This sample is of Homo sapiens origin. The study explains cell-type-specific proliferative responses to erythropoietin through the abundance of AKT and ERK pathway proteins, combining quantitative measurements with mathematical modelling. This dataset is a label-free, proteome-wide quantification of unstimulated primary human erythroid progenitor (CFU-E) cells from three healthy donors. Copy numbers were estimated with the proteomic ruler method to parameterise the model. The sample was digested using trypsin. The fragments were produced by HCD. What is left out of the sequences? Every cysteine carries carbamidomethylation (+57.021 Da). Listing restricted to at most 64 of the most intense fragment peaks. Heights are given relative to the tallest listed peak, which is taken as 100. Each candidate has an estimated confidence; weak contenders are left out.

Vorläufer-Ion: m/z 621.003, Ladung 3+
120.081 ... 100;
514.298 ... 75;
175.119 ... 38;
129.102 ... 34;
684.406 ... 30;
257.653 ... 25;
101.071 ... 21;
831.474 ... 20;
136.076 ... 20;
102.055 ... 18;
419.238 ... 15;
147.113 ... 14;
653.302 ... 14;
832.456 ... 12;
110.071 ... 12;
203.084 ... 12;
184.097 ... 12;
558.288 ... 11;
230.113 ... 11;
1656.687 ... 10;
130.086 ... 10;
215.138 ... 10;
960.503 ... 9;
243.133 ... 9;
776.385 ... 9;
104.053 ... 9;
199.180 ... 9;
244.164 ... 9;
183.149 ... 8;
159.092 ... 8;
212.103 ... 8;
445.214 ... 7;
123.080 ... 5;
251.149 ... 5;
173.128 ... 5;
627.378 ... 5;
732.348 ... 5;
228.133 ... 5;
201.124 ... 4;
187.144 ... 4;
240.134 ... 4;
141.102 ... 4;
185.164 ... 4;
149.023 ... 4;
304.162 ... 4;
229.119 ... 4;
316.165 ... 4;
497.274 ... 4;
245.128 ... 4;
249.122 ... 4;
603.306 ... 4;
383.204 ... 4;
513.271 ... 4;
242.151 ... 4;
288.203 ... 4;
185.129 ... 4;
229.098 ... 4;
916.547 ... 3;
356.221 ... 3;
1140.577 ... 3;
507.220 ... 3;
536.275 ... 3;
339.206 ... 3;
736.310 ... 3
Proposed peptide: MALELLTQEFGIPIER at M+1 (0.90)
Calculated monoisotopic mass: 1858.9863 Da | Backbone bonds with an ion: 11 of 15 | Protein match: Alanine--tRNA ligase, cytoplasmic (AARS1, P49588) | Taxon: Homo sapiens | Order not shown by the fragments: M1-A2, L6-Q8, P13-I14
Assigned peaks:
120.081 ... 100 "imm F";
514.298 ... 75 "y4";
175.119 ... 38 "y1";
129.102 ... 34 "?";
684.406 ... 30 "y6";
257.653 ... 25 "y4^2";
101.071 ... 21 "imm Q";
831.474 ... 20 "y7";
136.076 ... 20 "?";
102.055 ... 18 "imm E";
419.238 ... 15 "?";
147.113 ... 14 "?";
653.302 ... 14 "?";
832.456 ... 12 "?";
110.071 ... 12 "?";
203.084 ... 12 "b2";
184.097 ... 12 "?";
558.288 ... 11 "b5";
230.113 ... 11 "internal TQ";
1656.687 ... 10 "?";
130.086 ... 10 "?";
215.138 ... 10 "internal LT";
960.503 ... 9 "y8";
243.133 ... 9 "internal LE";
776.385 ... 9 "?";
104.053 ... 9 "imm M";
199.180 ... 9 "?";
244.164 ... 9 "?";
183.149 ... 8 "?";
159.092 ... 8 "?";
212.103 ... 8 "internal TQ-H2O";
445.214 ... 7 "b4";
123.080 ... 5 "?";
251.149 ... 5 "?";
173.128 ... 5 "?";
627.378 ... 5 "y5";
732.348 ... 5 "?";
228.133 ... 5 "?";
201.124 ... 4 "?";
187.144 ... 4 "internal LT-CO";
240.134 ... 4 "?";
141.102 ... 4 "?";
185.164 ... 4 "?";
149.023 ... 4 "?";
304.162 ... 4 "y2";
229.119 ... 4 "?";
316.165 ... 4 "b3";
497.274 ... 4 "y4-NH3";
245.128 ... 4 "?";
249.122 ... 4 "?";
603.306 ... 4 "?";
383.204 ... 4 "?";
513.271 ... 4 "?";
242.151 ... 4 "?";
288.203 ... 4 "?";
185.129 ... 4 "internal AL";
229.098 ... 4 "?";
916.547 ... 3 "?";
356.221 ... 3 "internal LEL";
1140.577 ... 3 "?";
507.220 ... 3 "?";
536.275 ... 3 "y9-NH3^2";
339.206 ... 3 "?";
736.310 ... 3 "?"